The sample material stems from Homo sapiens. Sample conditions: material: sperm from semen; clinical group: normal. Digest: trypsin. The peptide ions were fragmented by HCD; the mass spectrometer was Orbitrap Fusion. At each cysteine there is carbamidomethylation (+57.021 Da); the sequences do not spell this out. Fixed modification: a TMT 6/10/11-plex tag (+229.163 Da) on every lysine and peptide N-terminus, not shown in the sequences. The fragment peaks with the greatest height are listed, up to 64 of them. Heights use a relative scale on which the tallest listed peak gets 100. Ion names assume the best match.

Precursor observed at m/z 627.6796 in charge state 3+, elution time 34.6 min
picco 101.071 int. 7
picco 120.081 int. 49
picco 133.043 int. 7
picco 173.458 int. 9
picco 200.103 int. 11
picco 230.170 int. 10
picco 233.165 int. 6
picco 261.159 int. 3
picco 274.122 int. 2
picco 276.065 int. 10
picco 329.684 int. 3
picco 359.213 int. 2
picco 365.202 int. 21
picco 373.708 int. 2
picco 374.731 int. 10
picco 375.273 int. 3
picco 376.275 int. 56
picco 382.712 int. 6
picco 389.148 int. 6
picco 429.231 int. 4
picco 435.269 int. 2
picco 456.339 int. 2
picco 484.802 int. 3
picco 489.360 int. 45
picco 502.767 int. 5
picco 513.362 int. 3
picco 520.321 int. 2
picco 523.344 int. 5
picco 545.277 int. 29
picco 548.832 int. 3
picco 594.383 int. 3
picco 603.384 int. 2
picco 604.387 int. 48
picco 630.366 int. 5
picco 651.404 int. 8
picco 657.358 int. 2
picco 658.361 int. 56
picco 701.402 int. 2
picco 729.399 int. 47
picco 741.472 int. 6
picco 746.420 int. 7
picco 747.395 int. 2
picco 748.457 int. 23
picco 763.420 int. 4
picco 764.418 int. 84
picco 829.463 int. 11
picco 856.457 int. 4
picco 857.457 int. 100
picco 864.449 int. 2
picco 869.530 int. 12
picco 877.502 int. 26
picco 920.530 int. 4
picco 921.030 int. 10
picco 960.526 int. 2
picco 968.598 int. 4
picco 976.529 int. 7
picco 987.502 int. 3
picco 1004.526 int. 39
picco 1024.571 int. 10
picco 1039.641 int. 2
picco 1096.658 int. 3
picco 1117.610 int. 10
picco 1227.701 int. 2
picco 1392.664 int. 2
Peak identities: 101.071 (imm. Q), 120.081 (imm. F), 133.043 (imm. C(cam)), 200.103 (internal AQ), 230.170 (cleaved tag), 233.165 (internal FL-CO), 261.159 (internal FL), 274.122 (internal LC), 276.065 (internal CD), 359.213 (b(1)), 373.708 (y(4)-H2O(2+)), 376.275 (y(1)), 382.712 (y(4)(2+)), 389.148 (internal LCD), 489.360 (y(2)), 545.277 (b(3)), 604.387 (y(3)), 630.366 (a(4)), 658.361 (b(4)), 701.402 (a(5)), 729.399 (b(5)), 747.395 (y(4)-NH3), 764.418 (y(4)), 829.463 (a(6)), 857.457 (b(6)), 877.502 (y(5)), 976.529 (a(7)), 987.502 (b(7)-NH3), 1004.526 (b(7)), 1024.571 (y(6)), 1117.610 (b(8)), 1392.664 (b(10))
Leading candidate: EGEIAQFLCDIK [0.99]
Calculated monoisotopic mass: 1880.0119 Da
Mass error: +2.7 ppm
Intensity explained: 80%
Bond coverage: 10 of 11
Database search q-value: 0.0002
Protein: AH receptor-interacting protein (AIP, O00170)
Residues: 82-93
Taxon: Homo sapiens
Order not fixed by the main ion series: G2-E3